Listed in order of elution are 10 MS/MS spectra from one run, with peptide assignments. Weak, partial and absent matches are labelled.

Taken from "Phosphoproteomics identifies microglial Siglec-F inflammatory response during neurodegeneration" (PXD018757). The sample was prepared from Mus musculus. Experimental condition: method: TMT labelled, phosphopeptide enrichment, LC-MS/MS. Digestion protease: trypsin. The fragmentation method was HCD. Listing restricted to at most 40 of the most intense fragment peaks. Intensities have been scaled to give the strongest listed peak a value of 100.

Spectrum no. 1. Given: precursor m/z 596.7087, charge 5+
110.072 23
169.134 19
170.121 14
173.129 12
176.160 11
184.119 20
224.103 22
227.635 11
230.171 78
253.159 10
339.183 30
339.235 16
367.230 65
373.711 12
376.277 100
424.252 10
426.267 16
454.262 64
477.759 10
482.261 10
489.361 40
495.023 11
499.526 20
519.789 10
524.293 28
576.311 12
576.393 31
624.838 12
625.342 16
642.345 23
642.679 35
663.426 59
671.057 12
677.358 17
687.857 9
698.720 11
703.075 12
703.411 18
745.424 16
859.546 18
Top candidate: [TMT6plex]-HSPGS[Phospho]PSTK[TMT6plex]NERHS[Phospho]PVSSLK[TMT6plex] 0.70 or [TMT6plex]-HSPGS[Phospho]PS[Phospho]TK[TMT6plex]NERHSPVSSLK[TMT6plex] 0.10 or [TMT6plex]-HSPGS[Phospho]PST[Phospho]K[TMT6plex]NERHSPVSSLK[TMT6plex] 0.05
These differ only in where the modification sits.
Taxon: Mus musculus
Observed mass: 2978.507 Da
Matched peaks (best match):
- 110.072: immonium H
- 184.119: b1++
- 227.635: b2++
- 230.171: tag ion
- 339.183: b5-H3PO4++
- 339.235: a1
- 367.230: b1
- 376.277: y1
- 426.267: a2
- 454.262: b2
- 489.361: y2
- 576.393: y3
- 663.426: y4
- 677.358: b5-H3PO4
- 859.546: y6

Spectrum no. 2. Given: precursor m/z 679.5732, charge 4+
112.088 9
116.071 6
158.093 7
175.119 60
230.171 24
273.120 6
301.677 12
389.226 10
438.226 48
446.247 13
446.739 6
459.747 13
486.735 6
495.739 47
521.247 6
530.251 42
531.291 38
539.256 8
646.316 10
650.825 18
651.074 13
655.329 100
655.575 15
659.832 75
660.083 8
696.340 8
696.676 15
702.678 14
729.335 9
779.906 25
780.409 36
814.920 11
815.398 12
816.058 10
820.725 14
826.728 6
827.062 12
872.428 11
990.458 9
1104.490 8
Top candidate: [TMT6plex]-TDRGTDDS[Phospho]PK[TMT6plex]NSQEDLQDR 0.98
Modifications: a TMT 6/10/11-plex tag on the N-terminus, phosphorylation on S8 and a TMT 6/10/11-plex tag on K10
Chemical formula: C100[13C]8H178N31[15N]2O46P
Cleavages seen: 9 of 18
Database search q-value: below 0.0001
Observed mass: 2714.264 Da
Matched peaks:
- 112.088: immonium R-NH3
- 158.093: y1-NH3
- 175.119: y1
- 230.171: tag ion
- 273.120: y2-NH3
- 301.677: b3++
- 438.226: b6++
- 446.247: b2
- 486.735: b7-H2O++
- 495.739: b7++
- 530.251: b8-H3PO4++
- 531.291: y4
- 646.316: y5
- 779.906: y11++
- 780.409: y11++ iso1
- 1104.490: y9

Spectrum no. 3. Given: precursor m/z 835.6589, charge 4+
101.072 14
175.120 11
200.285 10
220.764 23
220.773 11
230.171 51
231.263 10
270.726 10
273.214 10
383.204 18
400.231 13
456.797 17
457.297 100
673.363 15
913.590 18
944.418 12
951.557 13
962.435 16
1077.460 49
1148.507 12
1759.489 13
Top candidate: [TMT6plex]-VK[TMT6plex]SGT[Phospho]PPRPGSVTNM[Oxidation]QADEC[Carbamidomethyl]TATPQR 0.70 or [TMT6plex]-VK[TMT6plex]S[Phospho]GTPPRPGSVTNM[Oxidation]QADEC[Carbamidomethyl]TATPQR 0.15
These differ only in where the modification sits.
Taxon: Mus musculus
Observed mass: 3338.606 Da
Matched peaks (best match):
- 101.072: immonium Q
- 175.120: y1
- 230.171: tag ion
- 383.204: y3-NH3
- 400.231: y3
- 457.297: b5-H3PO4++
- 673.363: y6
- 913.590: b5-H3PO4
- 944.418: y8-H2O
- 962.435: y8
- 1077.460: y9
- 1148.507: y10

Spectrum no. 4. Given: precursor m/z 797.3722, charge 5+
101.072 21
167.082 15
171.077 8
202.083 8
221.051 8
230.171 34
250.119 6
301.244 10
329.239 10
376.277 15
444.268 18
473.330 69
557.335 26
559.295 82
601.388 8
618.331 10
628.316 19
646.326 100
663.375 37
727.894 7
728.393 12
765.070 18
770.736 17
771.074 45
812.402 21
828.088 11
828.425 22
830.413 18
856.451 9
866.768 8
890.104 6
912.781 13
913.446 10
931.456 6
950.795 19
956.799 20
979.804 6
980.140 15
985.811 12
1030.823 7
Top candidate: [TMT6plex]-VDDSPSTS[Phospho]GGSSDGDQRESVQQEPDREQVQPK[TMT6plex] 0.35 or [TMT6plex]-VDDSPSTSGGS[Phospho]SDGDQRESVQQEPDREQVQPK[TMT6plex] 0.20 or [TMT6plex]-VDDSPSTSGGSS[Phospho]DGDQRESVQQEPDREQVQPK[TMT6plex] 0.20 or [TMT6plex]-VDDSPSTSGGSSDGDQRES[Phospho]VQQEPDREQVQPK[TMT6plex] 0.15
These differ only in where the modification sits.
Taxon: Mus musculus
Observed mass: 3981.825 Da
Matched peaks (best match):
- 101.072: immonium Q
- 202.083: int. GGS
- 230.171: tag ion
- 301.244: a1
- 329.239: b1
- 376.277: y1
- 444.268: b2
- 473.330: y2
- 557.335: y7++
- 559.295: b3
- 601.388: y3
- 618.331: a4
- 628.316: b4-H2O
- 646.326: b4
- 663.375: y9++
- 727.894: y10++
- 728.393: y10++ iso1
- 770.736: y17+++
- 771.074: y17+++ iso1
- 812.402: b6-H2O
- 828.088: y19+++
- 828.425: y19+++ iso1
- 830.413: b6
- 913.446: b7-H2O
- 931.456: b7

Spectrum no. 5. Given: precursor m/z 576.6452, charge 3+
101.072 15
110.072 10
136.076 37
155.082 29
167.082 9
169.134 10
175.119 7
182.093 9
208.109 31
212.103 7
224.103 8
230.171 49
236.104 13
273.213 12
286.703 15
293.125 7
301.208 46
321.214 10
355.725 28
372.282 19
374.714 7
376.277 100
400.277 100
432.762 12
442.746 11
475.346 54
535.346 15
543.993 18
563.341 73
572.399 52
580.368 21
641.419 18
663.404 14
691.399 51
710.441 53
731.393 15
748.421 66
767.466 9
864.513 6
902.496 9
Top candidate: [TMT6plex]-AVYQGPGSS[Phospho]PVK[TMT6plex] 0.98
Modifications: a TMT 6/10/11-plex tag on the N-terminus, phosphorylation on S9 and a TMT 6/10/11-plex tag on K12
Chemical formula: C69[13C]8H125N16[15N]2O24P
Cleavages seen: 9 of 11
Taxon: Mus musculus
Observed mass: 1726.914 Da
Matched peaks:
- 101.072: immonium Q
- 136.076: immonium Y
- 155.082: int. GP
- 212.103: int. GPG
- 230.171: tag ion
- 273.213: a1
- 286.703: y3++
- 301.208: b1
- 321.214: y4-H3PO4++
- 372.282: a2
- 376.277: y1
- 400.277: b2
- 475.346: y2
- 535.346: a3
- 563.341: b3
- 572.399: y3
- 641.419: y4-H3PO4
- 663.404: a4
- 691.399: b4
- 731.393: b5-NH3
- 748.421: b5
- 902.496: b7

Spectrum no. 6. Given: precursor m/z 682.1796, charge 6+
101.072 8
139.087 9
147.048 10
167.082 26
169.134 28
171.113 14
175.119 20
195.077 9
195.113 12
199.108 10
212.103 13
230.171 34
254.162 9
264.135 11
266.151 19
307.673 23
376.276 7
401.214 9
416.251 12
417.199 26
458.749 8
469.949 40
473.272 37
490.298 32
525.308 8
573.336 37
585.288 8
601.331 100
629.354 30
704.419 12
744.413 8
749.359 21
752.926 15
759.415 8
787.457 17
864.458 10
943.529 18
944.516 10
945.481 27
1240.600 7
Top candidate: [TMT6plex]-WGQPPS[Phospho]PTPVPRPPDADPNTPS[Phospho]PK[TMT6plex]PLEGRPER 0.65 or [TMT6plex]-WGQPPSPT[Phospho]PVPRPPDADPNTPS[Phospho]PK[TMT6plex]PLEGRPER 0.20
These differ only in where the modification sits.
Taxon: Mus musculus
Observed mass: 4087.034 Da
Matched peaks (best match):
- 101.072: immonium Q
- 171.113: int. PT-CO
- 175.119: y1
- 195.113: int. PP
- 199.108: int. PT
- 212.103: int. PN
- 230.171: tag ion
- 254.162: int. PR
- 307.673: y5++
- 401.214: y3
- 416.251: b1
- 469.949: y10+++
- 473.272: b2
- 573.336: a3
- 601.331: b3
- 704.419: y10++
- 787.457: y12-H3PO4++
- 864.458: b6-H3PO4
- 943.529: y15-H3PO4++

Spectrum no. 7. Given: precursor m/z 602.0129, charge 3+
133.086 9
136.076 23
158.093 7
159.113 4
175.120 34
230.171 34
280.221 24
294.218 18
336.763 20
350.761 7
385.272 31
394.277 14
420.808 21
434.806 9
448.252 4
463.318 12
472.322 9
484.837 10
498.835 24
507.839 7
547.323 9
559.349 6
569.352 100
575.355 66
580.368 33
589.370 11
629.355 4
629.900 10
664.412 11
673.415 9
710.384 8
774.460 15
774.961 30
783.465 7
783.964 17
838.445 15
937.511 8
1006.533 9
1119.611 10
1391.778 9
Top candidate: [TMT6plex]-K[TMT6plex]LS[Phospho]VGAYVSSVR 0.99
Modifications: a TMT 6/10/11-plex tag on the N-terminus, a TMT 6/10/11-plex tag on K1 and phosphorylation on S3
Chemical formula: C72[13C]8H137N18[15N]2O24P
Cleavages seen: 8 of 11
Taxon: Mus musculus
Observed mass: 1803.017 Da
Matched peaks:
- 136.076: immonium Y
- 158.093: y1-NH3
- 175.120: y1
- 230.171: tag ion
- 294.218: b1++
- 350.761: b2++
- 385.272: b3-H3PO4++
- 434.806: b4-H3PO4++
- 448.252: y4
- 463.318: b5-H3PO4++
- 498.835: b6-H3PO4++
- 547.323: y5
- 569.352: prec-H3PO4+++
- 580.368: b7-H3PO4++
- 629.355: b7++
- 629.900: b8-H3PO4++
- 673.415: b9-H3PO4++
- 710.384: y6
- 838.445: y8
- 937.511: y9
- 1006.533: y10-H3PO4
- 1119.611: y11-H3PO4

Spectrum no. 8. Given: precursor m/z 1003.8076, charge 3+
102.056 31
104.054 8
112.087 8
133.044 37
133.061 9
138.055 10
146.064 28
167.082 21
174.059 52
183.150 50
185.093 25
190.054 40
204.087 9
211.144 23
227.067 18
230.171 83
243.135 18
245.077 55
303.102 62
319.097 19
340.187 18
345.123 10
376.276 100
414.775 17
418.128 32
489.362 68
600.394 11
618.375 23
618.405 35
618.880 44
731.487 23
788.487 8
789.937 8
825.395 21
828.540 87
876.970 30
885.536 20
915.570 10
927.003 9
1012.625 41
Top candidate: [Acetyl]-MELS[Phospho]PRSPPEM[Oxidation]LESDC[Carbamidomethyl]PSPLELK[TMT6plex] 0.50 or [Acetyl]-MELSPRS[Phospho]PPEM[Oxidation]LESDC[Carbamidomethyl]PSPLELK[TMT6plex] 0.35
These differ only in where the modification sits.
Taxon: Mus musculus
Observed mass: 3008.401 Da
Matched peaks (best match):
- 102.056: immonium E
- 104.054: immonium M
- 112.087: immonium R-NH3
- 133.044: immonium C(cam)
- 146.064: a1
- 167.082: int. SP-H2O
- 174.059: b1
- 183.150: int. PL-CO
- 185.093: int. SP
- 211.144: int. PL
- 230.171: tag ion
- 243.135: int. EL
- 303.102: b2
- 340.187: int. PLE
- 345.123: int. C[Carbamidomethyl]PS
- 376.276: y1
- 414.775: y5++
- 489.362: y2
- 600.394: y3-H2O
- 618.405: y3
- 731.487: y4
- 825.395: b7-H3PO4
- 828.540: y5
- 915.570: y6
- 1012.625: y7

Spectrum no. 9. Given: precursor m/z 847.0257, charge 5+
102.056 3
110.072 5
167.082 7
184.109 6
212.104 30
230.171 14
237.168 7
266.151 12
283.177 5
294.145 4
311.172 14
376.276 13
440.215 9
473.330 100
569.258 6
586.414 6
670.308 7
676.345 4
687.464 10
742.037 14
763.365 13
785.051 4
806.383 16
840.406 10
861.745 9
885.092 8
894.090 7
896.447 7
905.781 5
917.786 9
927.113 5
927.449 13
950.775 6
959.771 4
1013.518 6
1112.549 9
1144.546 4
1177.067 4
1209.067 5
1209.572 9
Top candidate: [TMT6plex]-GHREEEQEDLTK[TMT6plex]DM[Oxidation]DEPS[Phospho]PVPNVEEVTLPK[TMT6plex] 0.90
Modifications: a TMT 6/10/11-plex tag on the N-terminus, a TMT 6/10/11-plex tag on K12, oxidation on M14, phosphorylation on S18 and a TMT 6/10/11-plex tag on K30
Chemical formula: C169[13C]12H292N42[15N]3O66PS
Cleavages seen: 9 of 29
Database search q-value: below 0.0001
Taxon: Mus musculus
Observed mass: 4230.092 Da
Matched peaks:
- 102.056: immonium E
- 110.072: immonium H
- 184.109: int. PN-CO
- 212.104: int. PN
- 230.171: tag ion
- 237.168: y2++
- 311.172: int. VPN
- 376.276: y1
- 440.215: int. PNVE
- 473.330: y2
- 569.258: int. PNVEE
- 586.414: y3
- 670.308: b9++
- 687.464: y4
- 763.365: b15+++
- 806.383: b16+++
- 959.771: b20+++
- 1013.518: b13++
- 1144.546: b15++
- 1209.067: b16++
- 1209.572: b16++ iso1

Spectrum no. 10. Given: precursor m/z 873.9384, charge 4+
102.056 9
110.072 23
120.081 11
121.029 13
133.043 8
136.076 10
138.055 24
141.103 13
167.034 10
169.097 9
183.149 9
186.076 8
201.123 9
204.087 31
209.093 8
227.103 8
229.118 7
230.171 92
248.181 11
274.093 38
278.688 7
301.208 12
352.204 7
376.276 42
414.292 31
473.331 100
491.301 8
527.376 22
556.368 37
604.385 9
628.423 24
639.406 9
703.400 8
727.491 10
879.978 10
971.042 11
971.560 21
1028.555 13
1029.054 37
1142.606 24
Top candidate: [TMT6plex]-AILTVEDLTEVERLEDLDTC[Carbamidomethyl]M[Oxidation]M[Oxidation]T[Phospho]PK[TMT6plex] 0.99
Modifications: a TMT 6/10/11-plex tag on the N-terminus, carbamidomethylation on C20, oxidation on M21, oxidation on M22, phosphorylation on T23 and a TMT 6/10/11-plex tag on K25
Chemical formula: C139[13C]8H249N32[15N]2O54PS3
Cleavages seen: 11 of 24
Taxon: Mus musculus
Observed mass: 3491.724 Da
Matched peaks:
- 102.056: immonium E
- 133.043: immonium C(cam)
- 201.123: int. TV
- 229.118: int. VE
- 230.171: tag ion
- 278.688: y3-H3PO4++
- 301.208: b1
- 352.204: y4-H3PO4++
- 376.276: y1
- 414.292: b2
- 473.331: y2
- 527.376: b3
- 556.368: y3-H3PO4
- 628.423: b4
- 703.400: y4-H3PO4
- 727.491: b5
- 971.042: b15++
- 971.560: b7
- 1028.555: b16++
- 1142.606: b18++